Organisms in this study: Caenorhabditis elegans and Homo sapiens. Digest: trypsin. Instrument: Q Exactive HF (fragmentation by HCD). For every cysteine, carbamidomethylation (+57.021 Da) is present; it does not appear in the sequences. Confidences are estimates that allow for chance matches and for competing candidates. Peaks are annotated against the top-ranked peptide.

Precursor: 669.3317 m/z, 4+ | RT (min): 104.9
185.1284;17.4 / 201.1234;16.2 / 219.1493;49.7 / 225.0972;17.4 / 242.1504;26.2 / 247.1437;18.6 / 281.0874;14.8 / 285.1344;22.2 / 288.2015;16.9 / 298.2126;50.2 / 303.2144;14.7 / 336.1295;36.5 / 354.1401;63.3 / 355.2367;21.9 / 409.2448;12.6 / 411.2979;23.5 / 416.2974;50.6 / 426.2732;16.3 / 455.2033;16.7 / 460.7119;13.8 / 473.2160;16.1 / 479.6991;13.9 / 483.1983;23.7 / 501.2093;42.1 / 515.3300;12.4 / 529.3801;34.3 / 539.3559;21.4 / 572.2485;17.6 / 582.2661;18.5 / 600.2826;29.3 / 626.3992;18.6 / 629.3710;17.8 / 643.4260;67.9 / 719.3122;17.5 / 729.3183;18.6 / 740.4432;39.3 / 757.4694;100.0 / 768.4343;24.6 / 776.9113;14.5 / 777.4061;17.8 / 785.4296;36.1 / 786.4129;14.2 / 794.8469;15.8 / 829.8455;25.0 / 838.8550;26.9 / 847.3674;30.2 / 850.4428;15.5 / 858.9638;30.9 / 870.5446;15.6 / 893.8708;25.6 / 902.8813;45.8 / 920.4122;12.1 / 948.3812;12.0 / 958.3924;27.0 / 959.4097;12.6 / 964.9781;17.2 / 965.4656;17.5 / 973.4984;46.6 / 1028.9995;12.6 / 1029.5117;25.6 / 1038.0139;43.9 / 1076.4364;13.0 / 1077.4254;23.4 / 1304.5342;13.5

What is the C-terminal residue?
Lysine [K].

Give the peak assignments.
y2	303.2144
y3	416.2974
y4	529.3801
y5	643.4260
y6	757.4694
y7	870.5446
y13^2	785.4296
y14^2	858.9638
y17^2	973.4984
y18^2	1038.0139
b3	354.1401
b4	501.2093
b5	600.2826
b6	729.3183
b9	958.3924
b9^2	479.6991
b15^2	838.8550
b16^2	902.8813
b17^2	959.4097
y5-NH3	626.3992
y6-NH3	740.4432
y13-NH3^2	776.9113
y14-NH3^2	850.4428
y17-NH3^2	964.9781
y18-H2O^2	1028.9995
y18-NH3^2	1029.5117
b3-H2O	336.1295
b4-H2O	483.1983
b5-H2O	582.2661
b15-H2O^2	829.8455
b16-H2O^2	893.8708
a4	473.2160
internal-FV-CO	219.1493
internal-QI	242.1504
internal-FV	247.1437
internal-HF	285.1344
y13-NH3^2 13C	777.4061

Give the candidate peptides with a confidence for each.
TN[Deamidated]HFVEGGDFGNREDQINNLLRK (near certain)

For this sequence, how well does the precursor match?
Calculated m/z 669.3297 implies an error of +3.0 ppm.

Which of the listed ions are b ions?
b3, b4, b5, b6, b9, b15, b16 and b17.

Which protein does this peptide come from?
Large ribosomal subunit protein uL30 (rpl-7, O01802, Caenorhabditis elegans), residues 220 to 242.

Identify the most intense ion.
It is y6 at m/z 757.4694: the last 6 residues (NNLLRK), charge 1+.